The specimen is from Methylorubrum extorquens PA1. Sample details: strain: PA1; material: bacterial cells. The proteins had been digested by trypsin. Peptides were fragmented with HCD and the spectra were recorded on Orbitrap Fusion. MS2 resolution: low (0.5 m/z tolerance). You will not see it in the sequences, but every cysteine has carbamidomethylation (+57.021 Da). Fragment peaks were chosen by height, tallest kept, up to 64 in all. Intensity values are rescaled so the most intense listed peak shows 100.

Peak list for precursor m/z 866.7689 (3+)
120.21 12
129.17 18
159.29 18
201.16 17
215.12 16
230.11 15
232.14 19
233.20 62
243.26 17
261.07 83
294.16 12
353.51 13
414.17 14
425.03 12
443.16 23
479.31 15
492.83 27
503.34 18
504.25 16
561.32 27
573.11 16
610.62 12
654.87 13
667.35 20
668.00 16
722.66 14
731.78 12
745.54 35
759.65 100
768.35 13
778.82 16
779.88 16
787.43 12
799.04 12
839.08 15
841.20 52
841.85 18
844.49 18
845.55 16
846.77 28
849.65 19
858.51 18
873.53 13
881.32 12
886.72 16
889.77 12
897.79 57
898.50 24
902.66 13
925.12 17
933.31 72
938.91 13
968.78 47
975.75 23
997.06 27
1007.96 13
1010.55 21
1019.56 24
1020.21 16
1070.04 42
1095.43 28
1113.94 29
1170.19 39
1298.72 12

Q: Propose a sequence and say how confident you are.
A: EMLSTTAALYGQGMGDKVALITDGR (confidence 99%)

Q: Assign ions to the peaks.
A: 232.14 = y2, 561.32 = y5, 745.54 = y7, 844.49 = y8, 573.11 = y11²⁺, 667.35 = y13²⁺, 759.65 = y15²⁺, 841.20 = y16²⁺, 897.79 = y17²⁺, 933.31 = y18²⁺, 968.78 = y19²⁺, 1070.04 = y21²⁺, 261.07 = b2, 215.12 = y2-NH3, 443.16 = b4-H2O, 787.43 = b8-H2O, 233.20 = a2

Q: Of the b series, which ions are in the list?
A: b2.

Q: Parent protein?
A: Dihydroxy-acid dehydratase (ilvD, A0A1P8QVI2), residues 453 to 477.